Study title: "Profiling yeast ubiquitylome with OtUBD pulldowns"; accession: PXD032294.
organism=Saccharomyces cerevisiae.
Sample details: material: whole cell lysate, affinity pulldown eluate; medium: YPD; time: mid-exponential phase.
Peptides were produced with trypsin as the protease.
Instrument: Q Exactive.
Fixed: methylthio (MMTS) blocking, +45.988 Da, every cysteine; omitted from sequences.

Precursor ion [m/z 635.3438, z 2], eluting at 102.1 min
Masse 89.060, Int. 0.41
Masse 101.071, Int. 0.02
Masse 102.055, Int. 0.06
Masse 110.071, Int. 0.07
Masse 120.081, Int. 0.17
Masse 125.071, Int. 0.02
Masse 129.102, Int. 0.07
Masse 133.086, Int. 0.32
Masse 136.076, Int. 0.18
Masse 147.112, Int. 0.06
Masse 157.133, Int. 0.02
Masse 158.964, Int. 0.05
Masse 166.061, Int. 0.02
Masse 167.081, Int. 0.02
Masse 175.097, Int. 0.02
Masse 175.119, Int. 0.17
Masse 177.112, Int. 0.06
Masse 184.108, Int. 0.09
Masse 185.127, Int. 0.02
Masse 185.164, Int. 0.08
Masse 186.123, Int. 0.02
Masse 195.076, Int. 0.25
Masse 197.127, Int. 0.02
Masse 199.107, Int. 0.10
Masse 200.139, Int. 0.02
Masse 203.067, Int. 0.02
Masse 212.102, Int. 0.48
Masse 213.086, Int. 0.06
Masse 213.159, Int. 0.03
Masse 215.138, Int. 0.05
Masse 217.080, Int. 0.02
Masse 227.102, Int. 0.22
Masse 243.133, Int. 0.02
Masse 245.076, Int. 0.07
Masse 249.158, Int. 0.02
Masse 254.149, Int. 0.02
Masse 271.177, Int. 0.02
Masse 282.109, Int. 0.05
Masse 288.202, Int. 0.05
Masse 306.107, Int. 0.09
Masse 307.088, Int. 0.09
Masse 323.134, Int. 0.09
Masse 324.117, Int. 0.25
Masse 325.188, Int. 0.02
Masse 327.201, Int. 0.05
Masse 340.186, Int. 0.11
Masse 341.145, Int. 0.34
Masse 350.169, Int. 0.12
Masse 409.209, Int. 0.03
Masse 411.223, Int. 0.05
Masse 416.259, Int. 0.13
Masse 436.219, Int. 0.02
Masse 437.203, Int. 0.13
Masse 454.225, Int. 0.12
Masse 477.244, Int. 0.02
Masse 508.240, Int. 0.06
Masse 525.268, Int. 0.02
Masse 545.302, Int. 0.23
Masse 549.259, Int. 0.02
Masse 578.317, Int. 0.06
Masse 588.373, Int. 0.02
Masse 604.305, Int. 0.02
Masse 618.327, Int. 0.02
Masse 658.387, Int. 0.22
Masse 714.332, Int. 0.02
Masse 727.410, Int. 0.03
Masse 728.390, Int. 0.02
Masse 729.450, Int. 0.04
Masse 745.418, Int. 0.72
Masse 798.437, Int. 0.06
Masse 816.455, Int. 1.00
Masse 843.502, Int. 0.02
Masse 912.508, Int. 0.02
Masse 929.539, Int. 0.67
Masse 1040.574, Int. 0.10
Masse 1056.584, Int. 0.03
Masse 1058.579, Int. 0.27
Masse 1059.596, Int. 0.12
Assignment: NPELASLEQIR, high, 99%
Mods: none | Theoretical neutral mass: 1268.6725 Da | Error: +0.5 ppm | Explained intensity: 70% | Backbone bonds with an ion: 10 of 10 | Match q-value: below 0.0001 | Residues whose order the peaks leave open: none
Assignments: {"175.119": "y_1", "288.202": "y_2", "416.259": "y_3", "545.302": "y_4", "658.387": "y_5", "745.418": "y_6", "816.455": "y_7", "929.539": "y_8", "1058.579": "y_9", "578.317": "y_10++", "212.102": "b_2", "341.145": "b_3", "454.225": "b_4", "525.268": "b_5", "271.177": "y_2-NH3", "727.410": "y_6-H2O", "728.390": "y_6-NH3", "912.508": "y_8-NH3", "1040.574": "y_9-H2O", "195.076": "b_2-NH3", "323.134": "b_3-H2O", "324.117": "b_3-NH3", "436.219": "b_4-H2O", "437.203": "b_4-NH3", "508.240": "b_5-NH3", "184.108": "a_2", "157.133": "internal LA-CO", "185.127": "internal LA", "199.107": "internal PE-CO", "215.138": "internal EL-CO", "227.102": "internal PE", "243.133": "internal EL", "340.186": "internal PEL", "411.223": "internal PELA", "101.071": "imm. Q", "102.055": "imm. E"}